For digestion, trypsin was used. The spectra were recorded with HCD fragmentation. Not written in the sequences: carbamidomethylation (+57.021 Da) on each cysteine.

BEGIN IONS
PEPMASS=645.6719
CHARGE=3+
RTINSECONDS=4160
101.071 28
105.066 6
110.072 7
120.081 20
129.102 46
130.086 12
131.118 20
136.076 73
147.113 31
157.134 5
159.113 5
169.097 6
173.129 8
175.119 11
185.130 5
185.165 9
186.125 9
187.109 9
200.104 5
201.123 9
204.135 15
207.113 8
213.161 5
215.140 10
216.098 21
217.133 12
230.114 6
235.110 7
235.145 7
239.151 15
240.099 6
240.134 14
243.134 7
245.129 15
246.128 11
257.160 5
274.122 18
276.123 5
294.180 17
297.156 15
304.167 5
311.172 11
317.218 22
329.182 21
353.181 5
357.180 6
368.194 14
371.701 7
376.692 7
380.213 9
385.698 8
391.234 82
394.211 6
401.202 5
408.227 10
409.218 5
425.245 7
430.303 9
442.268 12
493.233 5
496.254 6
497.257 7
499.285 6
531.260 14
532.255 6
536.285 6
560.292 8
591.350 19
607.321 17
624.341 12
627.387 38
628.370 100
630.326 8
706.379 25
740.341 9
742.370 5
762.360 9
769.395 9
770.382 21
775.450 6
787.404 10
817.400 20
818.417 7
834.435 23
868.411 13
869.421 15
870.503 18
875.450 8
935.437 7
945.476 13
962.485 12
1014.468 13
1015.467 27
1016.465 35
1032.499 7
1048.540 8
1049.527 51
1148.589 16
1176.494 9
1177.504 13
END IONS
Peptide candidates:
1. QKPAQAYVSQQDSLPFK | 99%
Mods: none
Formula: C87H135N23O27
Calculated mass: 1933.9898 Da
Bonds covered: 12 of 16
Observed mass: 1933.994 Da
Specificity: one end was not made by the enzyme
Order not fixed by the main ion series: Q1-K2, P3-A4, Q5-A6, S13-L14
Ions assigned: 147.113 [y1]; 294.180 [y2]; 391.234 [y3]; 591.350 [y5]; 706.379 [y6]; 834.435 [y7]; 962.485 [y8]; 1049.527 [y9]; 1148.589 [y10]; 257.160 [b2]; 425.245 [b4]; 624.341 [b6]; 787.404 [b7]; 394.211 [b7++]; 129.102 [y1-H2O]; 130.086 [y1-NH3]; 817.400 [y7-NH3]; 945.476 [y8-NH3]; 1032.499 [y9-NH3]; 239.151 [b2-H2O]; 240.134 [b2-NH3]; 120.081 [b2-H2O++]; 169.097 [b3-NH3++]; 408.227 [b4-NH3]; 536.285 [b5-NH3]; 607.321 [b6-NH3]; 304.167 [b6-NH3++]; 769.395 [b7-H2O]; 770.382 [b7-NH3]; 385.698 [b7-NH3++]; 101.071 [a1]; 159.113 [int VS-CO]; 173.129 [int SL-CO]; 187.109 [int VS]; 200.104 [int AQ]; 201.123 [int SL]; 216.098 [int SQ]; 217.133 [int PF-CO]; 245.129 [int PF]; 297.156 [int PAQ]; 368.194 [int PAQA]; 630.326 [int PAQAYV]; 136.076 [imm Y]